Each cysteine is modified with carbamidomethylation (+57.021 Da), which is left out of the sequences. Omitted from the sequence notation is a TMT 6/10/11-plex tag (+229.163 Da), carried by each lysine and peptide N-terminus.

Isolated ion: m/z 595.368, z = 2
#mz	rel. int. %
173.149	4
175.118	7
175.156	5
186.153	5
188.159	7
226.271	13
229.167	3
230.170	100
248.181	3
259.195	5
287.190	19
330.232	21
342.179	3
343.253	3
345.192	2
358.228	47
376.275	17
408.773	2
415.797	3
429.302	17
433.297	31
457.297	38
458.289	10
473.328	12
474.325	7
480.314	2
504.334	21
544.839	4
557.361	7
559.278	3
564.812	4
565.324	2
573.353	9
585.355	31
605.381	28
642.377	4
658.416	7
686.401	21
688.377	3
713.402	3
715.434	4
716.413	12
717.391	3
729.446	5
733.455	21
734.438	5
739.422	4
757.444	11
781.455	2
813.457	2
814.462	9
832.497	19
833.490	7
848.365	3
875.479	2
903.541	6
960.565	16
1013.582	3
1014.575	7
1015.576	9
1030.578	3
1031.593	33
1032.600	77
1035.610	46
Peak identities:
376.275,y1
433.297,y2
504.334,y3
605.381,y4
903.541,y7
287.190,b1
358.228,b2
457.297,b3
585.355,b4
686.401,b5
757.444,b6
814.462,b7
715.434,y5-H2O
716.413,y5-NH3
739.422,b6-H2O
259.195,a1
330.232,a2
429.302,a3
557.361,a4
729.446,a6
230.170,cleaved tag
Best candidate: GAVQTAGK (prob. 99%)
Theoretical neutral mass: 1188.7232 Da | Share of listed intensity explained: 54% | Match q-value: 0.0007 | Source protein: 28S rRNA (cytosine(4447)-C(5))-methyltransferase (NOP2, P46087) | Protein positions: 84-91 | Measured neutral mass: 1188.721 Da | Residues whose order the peaks leave open: none

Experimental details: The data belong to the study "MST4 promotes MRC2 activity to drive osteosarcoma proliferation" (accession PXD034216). The sample under study is from Homo sapiens. The study examines how the kinase MST4 drives osteosarcoma cell proliferation. SaOS-2 osteosarcoma cells overexpressing MST4 were compared with empty-vector control cells (three dish replicates each) by TMT-labelled quantitative proteomics, with follow-up PRM validation and siRNA knockdown of candidate proteins. Experimental condition: strain: SaOS-2; material: osteosarcoma cells; tmt mix: MST4 overexpression and empty vector control, three replicates each. For digestion, trypsin was used. The instrument was Orbitrap Fusion, and the fragmentation method was HCD.